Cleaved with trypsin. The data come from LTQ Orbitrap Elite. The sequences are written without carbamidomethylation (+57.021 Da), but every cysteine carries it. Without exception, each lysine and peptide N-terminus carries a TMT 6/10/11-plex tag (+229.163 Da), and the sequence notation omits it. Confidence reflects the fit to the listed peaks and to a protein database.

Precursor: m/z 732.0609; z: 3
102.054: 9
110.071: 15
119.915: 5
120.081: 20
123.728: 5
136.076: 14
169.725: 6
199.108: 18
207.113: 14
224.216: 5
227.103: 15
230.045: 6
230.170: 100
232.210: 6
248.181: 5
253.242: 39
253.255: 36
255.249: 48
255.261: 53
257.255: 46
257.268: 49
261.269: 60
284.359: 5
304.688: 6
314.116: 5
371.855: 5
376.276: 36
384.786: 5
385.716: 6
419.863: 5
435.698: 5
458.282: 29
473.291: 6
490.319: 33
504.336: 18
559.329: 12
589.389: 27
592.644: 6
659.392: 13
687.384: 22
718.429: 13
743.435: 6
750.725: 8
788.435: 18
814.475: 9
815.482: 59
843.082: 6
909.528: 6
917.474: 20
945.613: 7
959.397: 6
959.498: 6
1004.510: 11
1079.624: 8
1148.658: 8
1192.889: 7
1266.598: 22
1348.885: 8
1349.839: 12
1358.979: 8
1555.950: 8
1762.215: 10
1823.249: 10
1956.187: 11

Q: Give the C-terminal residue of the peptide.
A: The residue is lysine (K).

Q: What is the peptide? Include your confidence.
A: IDTQTESFDIPEVNK [confident, 99%]

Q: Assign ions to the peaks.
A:
230.170  intact tag
815.482  y(5)
376.276  y(1)
490.319  y(2)
458.282  b(2)
589.389  y(3)
687.384  b(4)
1266.598  b(9)
917.474  b(6)
120.081  Imm-F
788.435  b(5)
659.392  a(4)
718.429  y(4)
559.329  b(3)
1004.510  b(7)
102.054  Imm-E
473.291  y(2)-17

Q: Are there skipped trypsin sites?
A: It has none.

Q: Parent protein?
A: Hypoxia up-regulated protein 1 (MGAL_10B092176B, A0A8B6D5X1), residues 75 to 89.